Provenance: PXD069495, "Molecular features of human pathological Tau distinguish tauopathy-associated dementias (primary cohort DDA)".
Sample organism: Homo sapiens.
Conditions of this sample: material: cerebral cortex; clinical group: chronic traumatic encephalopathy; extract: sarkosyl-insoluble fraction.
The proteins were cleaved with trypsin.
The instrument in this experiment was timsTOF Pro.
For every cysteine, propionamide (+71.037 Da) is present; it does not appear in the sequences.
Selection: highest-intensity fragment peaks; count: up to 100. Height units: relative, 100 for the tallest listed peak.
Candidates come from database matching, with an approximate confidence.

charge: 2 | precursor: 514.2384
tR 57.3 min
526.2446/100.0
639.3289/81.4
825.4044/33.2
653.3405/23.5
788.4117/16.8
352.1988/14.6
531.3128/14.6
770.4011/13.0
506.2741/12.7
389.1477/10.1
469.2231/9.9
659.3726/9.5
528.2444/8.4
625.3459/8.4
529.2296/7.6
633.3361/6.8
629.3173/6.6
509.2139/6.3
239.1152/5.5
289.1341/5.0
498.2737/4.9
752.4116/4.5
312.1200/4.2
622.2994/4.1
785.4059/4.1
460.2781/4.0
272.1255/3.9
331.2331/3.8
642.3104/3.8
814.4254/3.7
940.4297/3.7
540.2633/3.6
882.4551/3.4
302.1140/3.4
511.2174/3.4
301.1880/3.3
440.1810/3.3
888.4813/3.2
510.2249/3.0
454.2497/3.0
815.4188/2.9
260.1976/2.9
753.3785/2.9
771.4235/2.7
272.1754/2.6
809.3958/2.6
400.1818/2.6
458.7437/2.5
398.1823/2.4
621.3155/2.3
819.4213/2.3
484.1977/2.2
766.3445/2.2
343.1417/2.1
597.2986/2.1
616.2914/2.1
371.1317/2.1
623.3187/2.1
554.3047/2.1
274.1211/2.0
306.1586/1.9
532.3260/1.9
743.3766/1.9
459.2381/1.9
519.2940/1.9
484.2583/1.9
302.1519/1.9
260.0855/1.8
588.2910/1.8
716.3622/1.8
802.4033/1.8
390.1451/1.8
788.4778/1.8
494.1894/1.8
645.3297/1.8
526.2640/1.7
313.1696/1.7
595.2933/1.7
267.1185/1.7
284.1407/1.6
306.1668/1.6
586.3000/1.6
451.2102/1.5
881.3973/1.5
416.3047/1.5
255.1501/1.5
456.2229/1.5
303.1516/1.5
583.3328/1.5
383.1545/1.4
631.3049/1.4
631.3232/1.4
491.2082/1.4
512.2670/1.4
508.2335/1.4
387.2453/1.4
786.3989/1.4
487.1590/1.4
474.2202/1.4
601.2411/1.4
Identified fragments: y2 = 306.16, y3 = 469.22, y4 = 526.24, y5 = 639.33, y6 = 825.40, y7 = 940.43, b3 = 389.15, y2-NH3 = 289.13, y3-H2O = 451.21, y4-H2O = 508.23, y4-NH3 = 509.21, y5-NH3 = 622.30, b3-H2O = 371.13, int. DW-CO = 274.12, int. DW = 302.11
ID: SDWLGYMR
Match confidence: 0.99
Elemental formula: C46H66N12O13S | Theoretical neutral mass: 1026.4593 Da | Error: +2.9 ppm | Bonds covered: 6 of 7 | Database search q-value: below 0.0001 | From protein: Phosphofurin acidic cluster sorting protein 1 (PACS1, Q6VY07) | Precursor neutral mass: 1026.462 Da | Specificity: one end was not made by the enzyme | Stretches of unproven order: M7-R8